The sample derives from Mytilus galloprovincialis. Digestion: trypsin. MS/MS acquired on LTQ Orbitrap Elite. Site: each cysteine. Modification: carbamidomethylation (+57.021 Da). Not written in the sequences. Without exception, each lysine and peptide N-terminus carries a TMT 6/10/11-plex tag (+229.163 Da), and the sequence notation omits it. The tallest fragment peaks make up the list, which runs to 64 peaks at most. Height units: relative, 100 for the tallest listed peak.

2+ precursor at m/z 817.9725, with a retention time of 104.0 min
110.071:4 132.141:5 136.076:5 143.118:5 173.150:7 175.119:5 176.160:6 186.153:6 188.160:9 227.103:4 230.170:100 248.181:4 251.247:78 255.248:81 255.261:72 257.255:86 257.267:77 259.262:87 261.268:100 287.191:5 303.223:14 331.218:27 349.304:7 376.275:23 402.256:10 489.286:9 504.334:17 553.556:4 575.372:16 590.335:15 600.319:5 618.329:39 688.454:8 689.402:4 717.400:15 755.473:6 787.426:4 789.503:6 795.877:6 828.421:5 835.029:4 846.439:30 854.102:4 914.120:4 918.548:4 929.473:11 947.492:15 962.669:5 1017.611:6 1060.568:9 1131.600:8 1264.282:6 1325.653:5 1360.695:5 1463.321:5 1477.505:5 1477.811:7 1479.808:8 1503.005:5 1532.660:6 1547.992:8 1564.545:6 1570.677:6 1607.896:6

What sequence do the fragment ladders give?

The precursor ion (m/z 817.9725, charge 2+) has a neutral mass of 1633.930 Da.

Reading from the C-terminal end, the y series starts at water plus a proton (19.018):
y1 376.275: +357.257 = K(+229.16)
y2 504.334: +128.059 = Q
y3 575.372: +71.038 = A
y4 688.454: +113.082 = L/I
y5 789.503: +101.049 = T
y6 918.548: +129.045 = E
y7 1017.611: +99.063 = V
Delta (MH+ - last y): 617.33 = residues left unassigned

b ladder, starting at 1.007 for a proton, read from the N-terminus:
b1 331.218: +330.211 = T with the terminal +229.16
b2 402.256: +71.038 = A
b3 489.286: +87.030 = S
b4 618.329: +129.043 = E
b5 717.400: +99.071 = V
b6 846.439: +129.039 = E
b7 947.492: +101.053 = T
b8 1060.568: +113.076 = L/I
b9 1131.600: +71.032 = A
From the end of the b ladder to the whole peptide (MH+, less water): 485.33 = a gap, perhaps K(+229.16) + Q

The matched peptide reads TASEVETLAQK and has a calculated mass of 1633.929 Da. Telling L from I takes more than these masses.

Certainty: secure, 99%
Matched peaks: y1+ +K = 376.275, y2+ +Q = 504.334, y3+ +A = 575.372, y4+ +L = 688.454, y5+ +T = 789.503, y6+ +E = 918.548, y7+ +V = 1017.611, b1+ +T = 331.218, b2+ +A = 402.256, b3+ +S = 489.286, b4+ +E = 618.329, b5+ +V = 717.400, b6+ +E = 846.439, b7+ +T = 947.492, b8+ +L = 1060.568, b9+ +A = 1131.600, b4-H2O+ = 600.319, b6-H2O+ = 828.421, b7-H2O+ = 929.473, a1+ = 303.223, a4+ = 590.335, a5+ = 689.402, cleaved tag = 230.170